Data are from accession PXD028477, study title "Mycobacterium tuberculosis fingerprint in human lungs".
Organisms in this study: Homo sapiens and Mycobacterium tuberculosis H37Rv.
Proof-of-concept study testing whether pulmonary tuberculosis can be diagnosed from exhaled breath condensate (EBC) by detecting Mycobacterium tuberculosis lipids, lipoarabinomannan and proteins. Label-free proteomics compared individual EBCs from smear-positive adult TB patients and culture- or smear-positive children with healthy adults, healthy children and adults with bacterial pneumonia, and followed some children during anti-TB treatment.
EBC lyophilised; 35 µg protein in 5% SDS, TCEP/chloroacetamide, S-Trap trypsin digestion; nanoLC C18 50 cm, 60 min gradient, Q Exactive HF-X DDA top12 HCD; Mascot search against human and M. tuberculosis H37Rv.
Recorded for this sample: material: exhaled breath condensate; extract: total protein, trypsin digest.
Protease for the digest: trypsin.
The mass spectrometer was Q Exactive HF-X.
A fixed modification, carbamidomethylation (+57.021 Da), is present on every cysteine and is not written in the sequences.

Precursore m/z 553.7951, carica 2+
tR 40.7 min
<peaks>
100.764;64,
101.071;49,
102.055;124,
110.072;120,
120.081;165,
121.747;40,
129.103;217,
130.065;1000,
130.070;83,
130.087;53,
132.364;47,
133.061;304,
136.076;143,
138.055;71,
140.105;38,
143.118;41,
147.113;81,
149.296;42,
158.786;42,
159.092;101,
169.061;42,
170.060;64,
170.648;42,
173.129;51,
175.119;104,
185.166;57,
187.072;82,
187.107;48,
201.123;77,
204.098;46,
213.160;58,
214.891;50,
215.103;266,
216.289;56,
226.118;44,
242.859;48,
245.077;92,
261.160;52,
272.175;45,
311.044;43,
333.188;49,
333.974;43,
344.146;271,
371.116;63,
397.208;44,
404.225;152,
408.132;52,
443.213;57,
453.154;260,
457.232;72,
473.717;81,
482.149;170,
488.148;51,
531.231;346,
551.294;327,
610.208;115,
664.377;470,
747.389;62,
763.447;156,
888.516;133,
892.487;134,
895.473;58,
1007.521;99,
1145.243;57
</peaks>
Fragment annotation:
y(1) +R 175.12
y(3) +TG 333.19
y(4) +A 404.23
y(5) +F 551.29
y(6) +L 664.38
y(7) +V 763.45
y(8) +E 892.49
y(9) +D 1007.52
b(2) +VD 215.10
b(3) +E 344.15
b(4) +V 443.21
a(2) 187.11
internal DEVL 457.23
Imm-E 102.06
Imm-F 120.08
Possible sequences:
* VDEVLFATGR (99%)
Modified residues: none | Molecular formula: C49H79N13O16 | Error: -1.0 ppm | Explained intensity: 33% | Backbone bonds with an ion: 8 of 9 | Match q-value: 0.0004 | Protein: Probable oxidoreductase (lpdB, I6Y4U4) | Position in protein: 279-288 | Organism: Mycobacterium tuberculosis | Residues whose order the peaks leave open: T8-G9